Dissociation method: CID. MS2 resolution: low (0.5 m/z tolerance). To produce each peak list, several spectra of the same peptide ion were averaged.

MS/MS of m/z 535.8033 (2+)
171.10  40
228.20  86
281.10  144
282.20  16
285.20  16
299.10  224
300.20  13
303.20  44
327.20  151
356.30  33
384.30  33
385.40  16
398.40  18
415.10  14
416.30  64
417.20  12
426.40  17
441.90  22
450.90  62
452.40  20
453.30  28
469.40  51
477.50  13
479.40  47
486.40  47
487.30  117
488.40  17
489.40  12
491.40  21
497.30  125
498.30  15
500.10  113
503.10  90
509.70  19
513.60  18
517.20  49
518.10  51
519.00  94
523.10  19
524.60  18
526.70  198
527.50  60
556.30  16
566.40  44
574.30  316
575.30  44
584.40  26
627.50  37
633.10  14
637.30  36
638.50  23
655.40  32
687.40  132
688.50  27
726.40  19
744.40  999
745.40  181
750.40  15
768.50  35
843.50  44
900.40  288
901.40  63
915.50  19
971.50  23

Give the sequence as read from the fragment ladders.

Precursor m/z 535.8033, charge 2+, neutral mass 1069.592 Da.

y fragments, read from the C-terminus, starting with one water and one proton (19.018):
y2 303.20: +284.18 = a gap, perhaps F + H, or H + M(+15.99), or K/Q + R
y3 416.30: +113.10 = L/I
y4 487.30: +71.00 = A
y5 574.30: +87.00 = S
y6 687.40: +113.10 = L/I
y7 744.40: +57.00 = G
y8 843.50: +99.10 = V
y9 900.40: +56.90 = G
y10 971.50: +71.10 = A
What remains between the final y ion and the whole peptide (MH+)? 99.10 = V

From a start of one proton (1.007), the b ions read from the N-terminal end:
b2 171.10: +170.09 = a gap, perhaps A + V, or G + L/I
b3 228.20: +57.10 = G
b4 327.20: +99.00 = V
b5 384.30: +57.10 = G
b6 497.30: +113.00 = L/I
b7 584.40: +87.10 = S
b8 655.40: +71.00 = A
b9 768.50: +113.10 = L/I
b10 915.50: +147.00 = F
Step from the final b ion to the whole peptide (MH+ - H2O): 137.09 = H

Answer: the peptide is VAGVGLSALFH, with calculated mass 1069.592 Da. Telling L from I takes more than these masses.

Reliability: very high
Fragment ions:
- 171.10: b2+
- 228.20: b3+
- 299.10: a4+
- 303.20: y2+
- 327.20: b4+
- 356.30: a5+
- 384.30: b5+
- 416.30: y3+
- 417.20: y3+ 13C
- 450.90: y9++
- 479.40: b6-H2O+
- 486.40: y10++
- 487.30: y4+
- 488.40: y4+ 13C
- 497.30: b6+
- 498.30: b6+ 13C
- 526.70: p-H2O++
- 566.40: b7-H2O+
- 574.30: y5+
- 575.30: y5+ 13C
- 584.40: b7+
- 637.30: b8-H2O+
- 655.40: b8+
- 687.40: y6+
- 688.50: y6+ 13C
- 744.40: y7+
- 745.40: y7+ 13C
- 768.50: b9+
- 843.50: y8+
- 900.40: y9+
- 901.40: y9+ 13C
- 915.50: b10+
- 971.50: y10+